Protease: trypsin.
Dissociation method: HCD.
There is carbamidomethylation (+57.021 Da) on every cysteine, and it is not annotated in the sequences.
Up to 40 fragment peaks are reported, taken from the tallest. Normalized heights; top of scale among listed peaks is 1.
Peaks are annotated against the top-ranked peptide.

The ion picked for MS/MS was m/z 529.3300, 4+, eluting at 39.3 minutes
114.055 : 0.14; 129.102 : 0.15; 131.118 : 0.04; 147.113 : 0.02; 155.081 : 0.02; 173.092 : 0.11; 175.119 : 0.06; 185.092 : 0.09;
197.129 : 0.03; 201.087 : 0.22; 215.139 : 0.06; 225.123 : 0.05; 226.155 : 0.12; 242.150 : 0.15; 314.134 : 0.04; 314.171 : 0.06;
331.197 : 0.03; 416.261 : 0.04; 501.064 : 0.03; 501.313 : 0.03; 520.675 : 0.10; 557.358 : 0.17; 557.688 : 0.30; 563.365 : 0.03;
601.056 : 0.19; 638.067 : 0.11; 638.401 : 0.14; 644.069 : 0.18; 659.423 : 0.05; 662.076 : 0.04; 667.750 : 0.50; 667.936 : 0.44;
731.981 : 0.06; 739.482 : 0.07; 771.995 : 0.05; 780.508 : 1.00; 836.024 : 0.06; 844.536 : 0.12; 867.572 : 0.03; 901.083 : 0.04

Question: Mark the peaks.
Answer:
ion	m/z
y1	175.119
y3	416.261
y6	739.482
y7	867.572
y11(2+)	667.936
y12(2+)	731.981
y13(2+)	780.508
y13(3+)	520.675
y14(2+)	844.536
y14(3+)	563.365
y15(2+)	901.083
y15(3+)	601.056
y16(3+)	644.069
y17(3+)	667.750
y17(4+)	501.064
b1	114.055
b2	185.092
b3	314.134
y11-17(2+)	659.423
y13-17(2+)	771.995
y14-17(2+)	836.024
int AE-28	173.092
int LT-18	197.129
int AE	201.087
int LT	215.139
int PK	226.155
int IQ	242.150
int AEI	314.171
y17(4+) M+1	501.313

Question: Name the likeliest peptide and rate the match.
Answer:
#1 (ac)-AAEIQPKPLTRKPILLQR (90%)